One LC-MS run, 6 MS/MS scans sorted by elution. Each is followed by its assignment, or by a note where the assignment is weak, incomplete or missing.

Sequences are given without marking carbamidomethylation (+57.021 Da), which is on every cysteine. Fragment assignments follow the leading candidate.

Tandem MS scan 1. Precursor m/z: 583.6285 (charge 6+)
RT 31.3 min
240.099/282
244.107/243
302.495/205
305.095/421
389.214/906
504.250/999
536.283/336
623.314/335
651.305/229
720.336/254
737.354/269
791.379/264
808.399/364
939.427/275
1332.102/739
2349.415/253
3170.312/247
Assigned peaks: y4 (389.21) | y5 +F (536.28) | y6 +S (623.31) | y7 +N (737.35) | y8 +A (808.40) | y7-NH3 (720.34) | int GW (244.11)
Peptide call: THGAGPTHHVGKEPEAAPIEQQGLGWANSFGQGK as its M+3 isotope 55%

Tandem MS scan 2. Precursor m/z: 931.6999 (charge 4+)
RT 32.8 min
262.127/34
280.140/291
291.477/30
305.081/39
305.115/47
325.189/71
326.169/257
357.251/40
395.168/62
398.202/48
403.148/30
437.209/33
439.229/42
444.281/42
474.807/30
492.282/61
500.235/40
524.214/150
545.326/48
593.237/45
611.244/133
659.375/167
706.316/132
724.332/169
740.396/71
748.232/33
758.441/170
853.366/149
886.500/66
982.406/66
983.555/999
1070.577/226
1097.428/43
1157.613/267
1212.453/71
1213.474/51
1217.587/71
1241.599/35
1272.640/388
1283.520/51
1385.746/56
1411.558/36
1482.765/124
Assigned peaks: y3 +LPK (357.25) | y4 +S (444.28) | y5 +T (545.33) | y6 +N (659.38) | y7 +V (758.44) | y8 +Q (886.50) | y9 +P (983.56) | y9++ (492.28) | y10 +S (1070.58) | y11 +S (1157.61) | y12 +D (1272.64) | y13 +L (1385.75) | y14 +P (1482.77) | y33+++ (1217.59) | b3 +AHA (280.14) | b4 +D (395.17) | b5 +E (524.21) | b6 +S (611.24) | b7 +I (724.33) | b8 +E (853.37) | b9 +E (982.41) | b10 +D (1097.43) | b11 +D (1212.45) | b12 +A (1283.52) | b13 +Q (1411.56) | b3-H2O (262.13) | b6-H2O (593.24) | b7-H2O (706.32) | int PQV (325.19) | int PLD (326.17) | int ADES (403.15) | int PQVN (439.23) | int PLDSS (500.24)
Peptide call: AHADESIEEDDAQKDKLTDQPLDSSPQVNTSLPK as its M+2 isotope 95%

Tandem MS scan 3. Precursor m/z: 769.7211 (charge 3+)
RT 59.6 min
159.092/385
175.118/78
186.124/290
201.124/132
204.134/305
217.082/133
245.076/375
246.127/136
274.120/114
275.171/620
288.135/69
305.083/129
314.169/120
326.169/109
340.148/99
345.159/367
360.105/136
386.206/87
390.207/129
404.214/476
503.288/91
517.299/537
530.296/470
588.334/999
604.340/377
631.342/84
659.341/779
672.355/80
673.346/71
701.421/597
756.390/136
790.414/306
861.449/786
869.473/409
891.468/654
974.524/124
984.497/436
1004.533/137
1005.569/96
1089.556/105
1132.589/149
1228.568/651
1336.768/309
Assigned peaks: y1 +R (175.12) | y3 +TN (390.21) | y4 +L (503.29) | y5 +T (604.34) | y6 +W (790.41) | y7 +T (891.47) | y8 +I (1004.53) | y10 +GA (1132.59) | y12-NH3++ (672.36) | Imm-W (159.09)
Peptide call: EKKDEEWDIGAITWTLTNR as its M+2 isotope 90%

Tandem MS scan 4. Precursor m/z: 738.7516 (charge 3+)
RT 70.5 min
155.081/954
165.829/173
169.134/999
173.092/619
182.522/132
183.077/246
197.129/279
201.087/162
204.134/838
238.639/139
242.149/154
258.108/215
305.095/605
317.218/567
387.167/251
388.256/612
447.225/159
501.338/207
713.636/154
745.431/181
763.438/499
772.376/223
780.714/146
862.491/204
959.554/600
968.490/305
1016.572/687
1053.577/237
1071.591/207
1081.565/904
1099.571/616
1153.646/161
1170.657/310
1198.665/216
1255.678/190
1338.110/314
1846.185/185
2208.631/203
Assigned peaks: y2 +GK (204.13) | y3 +L (317.22) | y4 +A (388.26) | y5 +L (501.34) | y7 +S(fo)F (763.44) | y8 +V (862.49) | y9 +P (959.55) | y10 +G (1016.57) | b2 +EA (201.09) | b3 +G (258.11) | b10 (1099.57) | b11 +V (1198.67) | b12 +G (1255.68) | y7-H2O (745.43) | b2-H2O (183.08) | b4-H2O (387.17) | b7-H2O (772.38) | b9-H2O (968.49) | b10-H2O (1081.57) | a2 (173.09) | a10 (1071.59) | a11 (1170.66) | int GP (155.08) | int PV-CO (169.13) | int PV (197.13) | int ALG (242.15) | int S(fo)FLA (447.23)
Peptide call: EAGFQTRPVLVGPVS(fo)FLALGK 90%

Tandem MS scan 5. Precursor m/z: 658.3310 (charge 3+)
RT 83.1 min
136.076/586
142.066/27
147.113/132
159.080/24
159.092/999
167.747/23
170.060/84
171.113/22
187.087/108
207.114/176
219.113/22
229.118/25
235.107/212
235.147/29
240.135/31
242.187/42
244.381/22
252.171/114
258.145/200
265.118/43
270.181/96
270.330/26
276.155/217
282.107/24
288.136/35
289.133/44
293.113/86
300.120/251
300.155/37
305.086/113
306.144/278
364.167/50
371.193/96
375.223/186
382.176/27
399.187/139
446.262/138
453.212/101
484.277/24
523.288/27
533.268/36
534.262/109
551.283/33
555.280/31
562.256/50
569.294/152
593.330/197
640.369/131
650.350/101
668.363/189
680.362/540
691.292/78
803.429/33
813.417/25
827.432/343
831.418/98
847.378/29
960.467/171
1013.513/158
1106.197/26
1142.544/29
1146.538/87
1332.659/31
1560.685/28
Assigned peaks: y1 +K (147.11) | y2 +E (276.16) | y3 +V (375.22) | y4 +A (446.26) | y5 +F (593.33) | y6 +S (680.36) | y7 +F (827.43) | y8 +W (1013.51) | y9 +E (1142.54) | b2 +(fo)-KL (270.18) | b5 +PSD (569.29) | b6 +V (668.36) | b7 +Y (831.42) | b8 +E (960.47) | b9 +W (1146.54) | y2-H2O (258.15) | b2-H2O (252.17) | b5-H2O (551.28) | b6-H2O (650.35) | b7-H2O (813.42) | a2 (242.19) | a6 (640.37) | a7 (803.43) | int AV (171.11) | int FS-CO (207.11) | int FA (219.11) | int VE (229.12) | int FS (235.11) | int YE-CO (265.12) | int PSD-H2O (282.11) | int SFA-H2O (288.14) | int YE (293.11) | int PSD (300.12) | int AVE (300.16) | int SFA (306.14) | int FSF-H2O (364.17) | int FSF (382.18) | int PSDV (399.19) | int FSFA (453.21) | int PSDVYE (691.29) | Imm-Y (136.08) | Imm-W (159.09)
Peptide call: (fo)-KLPSDVYEWFSFAVEK 85%

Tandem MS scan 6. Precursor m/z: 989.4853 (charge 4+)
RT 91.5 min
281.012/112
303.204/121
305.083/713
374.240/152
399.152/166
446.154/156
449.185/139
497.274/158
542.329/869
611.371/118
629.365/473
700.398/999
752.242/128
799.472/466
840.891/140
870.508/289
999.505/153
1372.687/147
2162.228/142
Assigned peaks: y3 +VGK (303.20) | y4 +A (374.24) | y6 +PA (542.33) | y7 +S (629.37) | y8 +A (700.40) | y9 +V (799.47) | y10 +A (870.51) | y15 (1372.69) | b4-H2O (399.15) | int FWD (449.19)
Peptide call: GETEPVAFTLAAVEEAQQYVFWDVDNSSAVASPAAVGK as its M+1 isotope 50%; else GETEPVAFTLAAVEEAQQYVFWDVDN(deam)SSAVASPAAVGK 5%

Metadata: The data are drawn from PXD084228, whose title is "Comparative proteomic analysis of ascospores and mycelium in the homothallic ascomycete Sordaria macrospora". The sample was sourced from Sordaria macrospora. Conditions of this sample: genotype: wild type; medium: SWG medium. The proteins had been digested by trypsin. For these measurements the instrument was Q Exactive HF and fragmentation was done by HCD.